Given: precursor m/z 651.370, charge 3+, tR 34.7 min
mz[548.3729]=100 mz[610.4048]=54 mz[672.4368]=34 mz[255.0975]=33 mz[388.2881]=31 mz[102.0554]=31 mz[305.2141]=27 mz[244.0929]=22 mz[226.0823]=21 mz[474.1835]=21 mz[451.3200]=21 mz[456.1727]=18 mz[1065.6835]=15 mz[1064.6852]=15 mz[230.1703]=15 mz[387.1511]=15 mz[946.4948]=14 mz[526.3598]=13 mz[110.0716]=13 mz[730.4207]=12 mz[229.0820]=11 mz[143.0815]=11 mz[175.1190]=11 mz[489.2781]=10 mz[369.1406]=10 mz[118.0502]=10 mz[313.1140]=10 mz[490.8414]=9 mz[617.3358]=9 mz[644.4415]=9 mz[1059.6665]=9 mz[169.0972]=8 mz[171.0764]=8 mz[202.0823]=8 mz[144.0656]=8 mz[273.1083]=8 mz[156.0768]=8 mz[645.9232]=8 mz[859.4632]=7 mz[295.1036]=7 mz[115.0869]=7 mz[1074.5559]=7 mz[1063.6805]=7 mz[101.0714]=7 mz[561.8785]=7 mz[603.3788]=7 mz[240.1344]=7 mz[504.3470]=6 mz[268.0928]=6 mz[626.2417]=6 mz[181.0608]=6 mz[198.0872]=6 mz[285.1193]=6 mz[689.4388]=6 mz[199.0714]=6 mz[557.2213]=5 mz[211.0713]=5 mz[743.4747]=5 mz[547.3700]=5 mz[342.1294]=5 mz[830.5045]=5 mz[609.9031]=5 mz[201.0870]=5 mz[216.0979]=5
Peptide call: [Acetyl]-TENSTSAPAAK[TMTpro]PK[TMTpro] 99%
PTMs: acetylation on the N-terminus, a TMTpro tag on K11 and a TMTpro tag on K13; Backbone bonds with an ion: 12 of 12; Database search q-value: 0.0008; Protein: Histone H1.0 (H1-0, P07305); Protein positions: 2-14; Measured neutral mass: 1951.088 Da; Order taken from the database: none
Matched peaks:
m/z 102.0554: Imm-E
m/z 144.0656: b1
m/z 240.1344: int APA
m/z 255.0975: b2-H2O
m/z 273.1083: b2
m/z 305.2141: tag ion
m/z 369.1406: b3-H2O
m/z 387.1511: b3
m/z 451.3200: y1
m/z 456.1727: b4-H2O
m/z 474.1835: b4
m/z 490.8414: y3²⁺
m/z 526.3598: y4²⁺
m/z 548.3729: y2
m/z 557.2213: b5-H2O
m/z 561.8785: y5²⁺
m/z 610.4048: y6²⁺
m/z 645.9232: y7²⁺
m/z 672.4368: int PAAK[TMTpro]
m/z 689.4388: y8²⁺

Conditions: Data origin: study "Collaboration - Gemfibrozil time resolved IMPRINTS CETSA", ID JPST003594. The sample was obtained from Homo sapiens. Sample conditions: strain: PC3; fraction: 8. Enzyme: trypsin. Tandem mass spectra were obtained on Q Exactive by means of HCD fragmentation.